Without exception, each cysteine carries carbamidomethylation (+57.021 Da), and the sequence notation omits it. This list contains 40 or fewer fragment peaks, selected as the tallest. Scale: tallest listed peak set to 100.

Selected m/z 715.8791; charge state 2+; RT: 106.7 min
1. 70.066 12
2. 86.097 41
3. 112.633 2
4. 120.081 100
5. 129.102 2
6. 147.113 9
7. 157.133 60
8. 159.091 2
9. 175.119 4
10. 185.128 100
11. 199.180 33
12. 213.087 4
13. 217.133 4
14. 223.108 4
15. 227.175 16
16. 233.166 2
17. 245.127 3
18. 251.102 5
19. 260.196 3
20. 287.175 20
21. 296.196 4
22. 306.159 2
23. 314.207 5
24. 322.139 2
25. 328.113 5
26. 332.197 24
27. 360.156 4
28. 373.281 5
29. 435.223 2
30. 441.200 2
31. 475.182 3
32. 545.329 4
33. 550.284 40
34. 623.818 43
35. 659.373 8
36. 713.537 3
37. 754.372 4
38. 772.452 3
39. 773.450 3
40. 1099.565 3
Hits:
* AIFPDDINGDLLK | firm, 99%
PTMs: none; Elemental formula: C65H103N15O21; Monoisotopic mass: 1429.7453 Da; Error: -1.2 ppm; Cleavages seen: 8 of 12; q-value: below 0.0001; Protein: Fatty acid synthase subunit beta, fungi type (CNAG_02099, J9VVH4)
Fragment ions: imm P = 70.066, imm L/I = 86.097, imm F = 120.081, y1-H2O+ = 129.102, y1+ = 147.113, a2+ = 157.133, b2+ = 185.128, int(LL-CO) = 199.180, int(PD) = 213.087, int(FP-CO) = 217.133, int(LL) = 227.175, int(FP) = 245.127, y2+ = 260.196, int(PDD) = 328.113, b3+ = 332.197, int(FPD) = 360.156, y3+ = 373.281, int(PDDI) = 441.200, int(FPDD) = 475.182, y5+ = 545.329, y10++ = 550.284, y11++ = 623.818, y6+ = 659.373, b7-H2O+ = 754.372, y7+ = 772.452, y10+ = 1099.565

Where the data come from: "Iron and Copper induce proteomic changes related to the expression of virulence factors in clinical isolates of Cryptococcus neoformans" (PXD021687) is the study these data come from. The sample derives from Cryptococcus neoformans VNI. Experimental condition: strain: clinical isolate 2807 (VNI); material: cytoplasmic protein extract of yeast cells; medium: minimal medium. Digested with trypsin. MS instrument: Q Exactive HF.